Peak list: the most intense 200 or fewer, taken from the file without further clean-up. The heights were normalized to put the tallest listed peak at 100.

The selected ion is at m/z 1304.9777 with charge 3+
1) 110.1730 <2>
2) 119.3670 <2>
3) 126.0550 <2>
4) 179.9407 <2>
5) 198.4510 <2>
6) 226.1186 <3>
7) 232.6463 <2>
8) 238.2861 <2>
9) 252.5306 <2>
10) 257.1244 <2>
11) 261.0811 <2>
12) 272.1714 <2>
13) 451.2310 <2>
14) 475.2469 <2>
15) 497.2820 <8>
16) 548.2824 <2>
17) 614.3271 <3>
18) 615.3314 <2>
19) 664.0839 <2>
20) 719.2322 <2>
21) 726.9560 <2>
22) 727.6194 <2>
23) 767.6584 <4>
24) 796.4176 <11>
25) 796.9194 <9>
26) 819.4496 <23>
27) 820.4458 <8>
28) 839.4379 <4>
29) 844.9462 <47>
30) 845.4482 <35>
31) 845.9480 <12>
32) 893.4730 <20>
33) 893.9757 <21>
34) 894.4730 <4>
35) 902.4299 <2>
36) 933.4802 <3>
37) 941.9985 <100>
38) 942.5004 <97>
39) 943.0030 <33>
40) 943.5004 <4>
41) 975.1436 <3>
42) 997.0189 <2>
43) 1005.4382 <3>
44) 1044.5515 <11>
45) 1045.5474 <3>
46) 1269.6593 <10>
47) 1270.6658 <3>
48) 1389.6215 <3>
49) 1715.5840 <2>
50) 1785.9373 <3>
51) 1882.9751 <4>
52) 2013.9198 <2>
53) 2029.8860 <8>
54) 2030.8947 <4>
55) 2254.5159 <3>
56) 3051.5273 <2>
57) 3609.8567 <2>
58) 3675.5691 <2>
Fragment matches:
- y2, 272.17
- y4, 497.28
- y7, 819.45
- y9, 1044.55
- y11, 1269.66
- y14(2+), 796.42
- y15(2+), 844.95
- y16, 1785.94
- y16(2+), 893.47
- y17, 1882.98
- y17(2+), 942.00
- b9, 1005.44
- b12, 1389.62
- y17-NH3(2+), 933.48
- internal-QP, 226.12
- internal-QQ, 257.12
- internal-QQPP, 451.23
- internal-PPQPQ, 548.28
- internal-PPPPPQ, 614.33
- internal-PPPPPQ iso1, 615.33
- y14(2+) iso1, 796.92
- y7 iso1, 820.45
- y15(2+) iso1, 845.45
- y15(2+) iso2, 845.95
- y16(2+) iso1, 893.98
- y16(2+) iso2, 894.47
- y17(2+) iso1, 942.50
- y17(2+) iso2, 943.00
- y17(2+) iso3, 943.50
- y9 iso1, 1045.55
- y11 iso1, 1270.67
Proposed sequence: MTPSGFQQQQQQQQQQQPPPPPQPQPQPPQPQPR selected as M+1 [0.90]
Molecular formula: C169H259N53O53S
Calculated mass: 3910.8922 Da
Intensity explained: 88%
Cleavages seen: 11 of 33
Species: Homo sapiens

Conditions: This sample is of Homo sapiens origin. Conditions of this sample: strain: U2OS; material: cells; method: Q Exactive HF. The proteins had been digested by trypsin. MS/MS fragmentation: HCD.